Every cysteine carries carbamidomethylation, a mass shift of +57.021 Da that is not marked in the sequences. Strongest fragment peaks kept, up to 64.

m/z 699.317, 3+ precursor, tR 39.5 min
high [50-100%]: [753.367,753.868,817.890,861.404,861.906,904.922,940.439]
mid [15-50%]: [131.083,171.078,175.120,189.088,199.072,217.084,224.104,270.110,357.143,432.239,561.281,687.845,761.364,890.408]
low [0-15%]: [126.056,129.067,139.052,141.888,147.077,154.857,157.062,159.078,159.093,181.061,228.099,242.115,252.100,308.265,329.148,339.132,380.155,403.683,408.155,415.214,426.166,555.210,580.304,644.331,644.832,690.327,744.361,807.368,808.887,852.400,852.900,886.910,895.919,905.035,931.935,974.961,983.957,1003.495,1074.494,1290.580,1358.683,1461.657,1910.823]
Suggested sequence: ESASSEMSQRIEAEEWAR, firm
Calculated mass: 2094.9276 Da | Backbone bonds with an ion: 16 of 17 | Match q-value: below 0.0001 | From protein: Small ribosomal subunit protein mS26 (LOC113502144, A0A7E5WF71) | Residues: 82-99 | Residues whose order the peaks leave open: W16-A17
Interpreted peaks: 904.92 (y15++), 861.91 (y14++ 13C), 753.87 (y12++ 13C), 861.40 (y14++), 753.37 (y12++), 817.89 (y13++), 940.44 (y16++), 687.85 (y11++), 199.07 (b2-H2O+), 131.08 (SA-CO internal), 189.09 (a2+), 890.41 (y7+), 761.36 (y6+), 270.11 (b3-H2O+), 432.24 (y3+), 175.12 (y1+), 217.08 (b2+), 357.14 (b4-H2O+), 561.28 (y4+), 983.96 (y17++), 808.89 (y13-H2O++), 1003.50 (y8+), 159.08 (SA internal), 644.83 (y10++ 13C), 580.30 (y9++), 744.36 (y12-H2O++), 644.33 (y10++), 852.90 (y14-NH3++), 159.09 (W immonium), 895.92 (y15-H2O++), 974.96 (y17-H2O++), 931.94 (y16-NH3++), 690.33 (y5+), 852.40 (y14-H2O++), 415.21 (y3-NH3+)

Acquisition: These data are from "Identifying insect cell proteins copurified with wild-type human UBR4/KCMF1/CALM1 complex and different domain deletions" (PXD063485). Material from Trichoplusia ni was analysed. The proteins had been digested by trypsin. Measured on Orbitrap Exploris 480 (HCD).